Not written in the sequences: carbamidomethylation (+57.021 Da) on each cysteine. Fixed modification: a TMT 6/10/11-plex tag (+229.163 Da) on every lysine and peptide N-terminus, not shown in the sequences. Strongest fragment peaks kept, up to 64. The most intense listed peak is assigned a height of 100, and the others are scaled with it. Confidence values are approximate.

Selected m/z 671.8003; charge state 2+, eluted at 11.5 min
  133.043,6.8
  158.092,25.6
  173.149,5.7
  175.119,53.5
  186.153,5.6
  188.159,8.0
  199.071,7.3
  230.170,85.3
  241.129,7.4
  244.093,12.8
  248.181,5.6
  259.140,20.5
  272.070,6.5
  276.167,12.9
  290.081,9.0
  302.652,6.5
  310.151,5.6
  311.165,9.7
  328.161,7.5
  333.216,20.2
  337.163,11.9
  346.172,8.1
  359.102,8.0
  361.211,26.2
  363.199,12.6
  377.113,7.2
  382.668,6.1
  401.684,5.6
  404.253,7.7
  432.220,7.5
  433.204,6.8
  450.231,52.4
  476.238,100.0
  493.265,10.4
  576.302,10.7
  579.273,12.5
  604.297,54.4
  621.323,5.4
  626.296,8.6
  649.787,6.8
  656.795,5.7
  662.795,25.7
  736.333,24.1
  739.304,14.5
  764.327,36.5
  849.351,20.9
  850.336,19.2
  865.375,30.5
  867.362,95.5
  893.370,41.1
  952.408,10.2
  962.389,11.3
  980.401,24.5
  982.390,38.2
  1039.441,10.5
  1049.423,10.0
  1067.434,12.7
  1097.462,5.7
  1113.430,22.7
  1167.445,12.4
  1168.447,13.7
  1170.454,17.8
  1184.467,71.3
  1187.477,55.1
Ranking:
* MDQCESSTR	99%
Monoisotopic mass: 1341.5856 Da
Error: +0.3 ppm
Matched intensity: 75%
Bond coverage: 8 of 8
Source protein: Amyloid beta precursor like protein 1 (Aplp1, A6J9X4)
Protein positions: 164-172
Protein's organism: Rattus norvegicus
Measured neutral mass: 1341.586 Da
Stretches of unproven order: none
Annotated peaks:
b2 476.238
y7 867.362
whole tag 230.170
b3 604.297
y1 175.119
y4 450.231
b5 893.370
y8 982.390
b4 764.327
a5 865.375
b1 361.211
parent-H2O^2+ 662.795
y1-NH3 158.092
b6 980.401
a4 736.333
y7-H2O 849.351
y2-NH3 259.140
a1 333.216
y7-NH3 850.336
y6 739.304
y2 276.167
int. DQ 244.093
b7 1067.434
y3 363.199
y5 579.273
b6-H2O 962.389
a3 576.302
a7 1039.441
a6 952.408
b7-H2O 1049.423
int. CE 290.081
y3-NH3 346.172
int. CES-H2O 359.102
y4-H2O 432.220
int. CES 377.113
y4-NH3 433.204
immonium C(cam) 133.043
int. CE-H2O 272.070

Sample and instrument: This sample is of Rattus norvegicus origin. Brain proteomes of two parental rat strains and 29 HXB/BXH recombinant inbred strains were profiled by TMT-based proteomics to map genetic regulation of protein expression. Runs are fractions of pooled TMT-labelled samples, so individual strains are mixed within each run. Experimental condition: material: whole brain. Digestion protease: trypsin. Instrument: Orbitrap Fusion; fragmentation: HCD.